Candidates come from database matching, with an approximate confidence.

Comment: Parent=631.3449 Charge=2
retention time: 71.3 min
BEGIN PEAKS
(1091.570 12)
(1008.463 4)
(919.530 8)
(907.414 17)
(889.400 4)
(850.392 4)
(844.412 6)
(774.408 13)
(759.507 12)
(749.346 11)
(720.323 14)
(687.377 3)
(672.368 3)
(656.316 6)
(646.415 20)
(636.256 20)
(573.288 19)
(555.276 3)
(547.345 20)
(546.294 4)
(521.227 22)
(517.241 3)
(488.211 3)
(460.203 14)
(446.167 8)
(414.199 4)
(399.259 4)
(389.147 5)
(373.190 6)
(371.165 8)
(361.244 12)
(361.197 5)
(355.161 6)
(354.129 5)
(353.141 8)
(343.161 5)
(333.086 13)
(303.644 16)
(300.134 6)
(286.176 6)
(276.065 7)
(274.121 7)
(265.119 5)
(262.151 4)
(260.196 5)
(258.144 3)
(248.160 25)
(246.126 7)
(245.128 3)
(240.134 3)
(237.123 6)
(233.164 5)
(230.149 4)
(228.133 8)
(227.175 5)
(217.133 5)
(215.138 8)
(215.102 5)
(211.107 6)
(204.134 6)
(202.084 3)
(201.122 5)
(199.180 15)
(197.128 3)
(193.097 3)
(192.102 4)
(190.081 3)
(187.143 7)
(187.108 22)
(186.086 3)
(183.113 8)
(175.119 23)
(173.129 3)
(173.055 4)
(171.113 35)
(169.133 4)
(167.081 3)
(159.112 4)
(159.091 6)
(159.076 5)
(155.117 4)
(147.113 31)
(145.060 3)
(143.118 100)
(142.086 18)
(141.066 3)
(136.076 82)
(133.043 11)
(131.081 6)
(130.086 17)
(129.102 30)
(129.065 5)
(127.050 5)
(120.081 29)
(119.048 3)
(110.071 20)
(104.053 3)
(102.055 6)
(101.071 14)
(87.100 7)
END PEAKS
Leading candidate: GLGDC(+57.02)LVK(+58.01)ITK [favoured]
Precursor neutral mass: 1260.675 Da
Peak identities: y1 (147.113); y2 (248.160); y3 (361.244); y4 (547.345); y5 (646.415); y7 (919.530); y9 (1091.570); y9 2+ (546.294); b2 (171.113); b3 (228.133); b4 (343.161); y1-H2O (129.102); y1-NH3 (130.086); y2-H2O (230.149); a2 (143.118); int GDC(+57.02) (333.086); int C(+57.02)LV (373.190); int DC(+57.02)L (389.147); int LVK(+58.01) (399.259); int LGDC(+57.02) (446.167); imm. C(cam) (133.043)

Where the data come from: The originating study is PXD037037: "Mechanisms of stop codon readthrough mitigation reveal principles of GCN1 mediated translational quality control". The study's record names Caenorhabditis elegans and Homo sapiens. Enzymatic digestion was performed using trypsin. Instrument = Q Exactive HF; fragmentation = HCD.